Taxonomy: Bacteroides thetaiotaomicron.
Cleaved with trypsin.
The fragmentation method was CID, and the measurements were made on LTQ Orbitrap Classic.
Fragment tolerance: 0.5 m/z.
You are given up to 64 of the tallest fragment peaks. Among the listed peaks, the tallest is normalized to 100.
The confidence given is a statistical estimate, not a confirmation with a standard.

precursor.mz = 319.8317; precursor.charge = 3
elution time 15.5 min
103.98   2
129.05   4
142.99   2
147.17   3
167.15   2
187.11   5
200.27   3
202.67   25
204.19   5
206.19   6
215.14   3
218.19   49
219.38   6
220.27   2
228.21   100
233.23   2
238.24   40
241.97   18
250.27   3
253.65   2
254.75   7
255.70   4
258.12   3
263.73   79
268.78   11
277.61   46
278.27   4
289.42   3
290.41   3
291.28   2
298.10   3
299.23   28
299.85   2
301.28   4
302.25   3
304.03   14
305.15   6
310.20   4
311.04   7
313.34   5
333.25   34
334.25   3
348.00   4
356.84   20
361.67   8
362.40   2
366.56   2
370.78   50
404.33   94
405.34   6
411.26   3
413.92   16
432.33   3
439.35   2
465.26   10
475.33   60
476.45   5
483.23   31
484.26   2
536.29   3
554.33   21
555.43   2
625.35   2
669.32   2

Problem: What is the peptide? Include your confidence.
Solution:
* MHTIAADAK (confidence 99%)

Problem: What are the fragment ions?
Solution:
- 147.17: y1
- 202.67: y4 2+
- 218.19: y2
- 238.24: y5 2+
- 241.97: b4 2+
- 268.78: b5-H2O 2+
- 277.61: b5 2+
- 333.25: y3
- 361.67: b7-H2O 2+
- 370.78: b7 2+
- 404.33: y4
- 405.34: y4 13C
- 413.92: y8 2+
- 465.26: b4-H2O
- 475.33: y5
- 476.45: y5 13C
- 483.23: b4
- 484.26: b4 13C
- 536.29: b5-H2O
- 554.33: b5
- 555.43: b5 13C
- 625.35: b6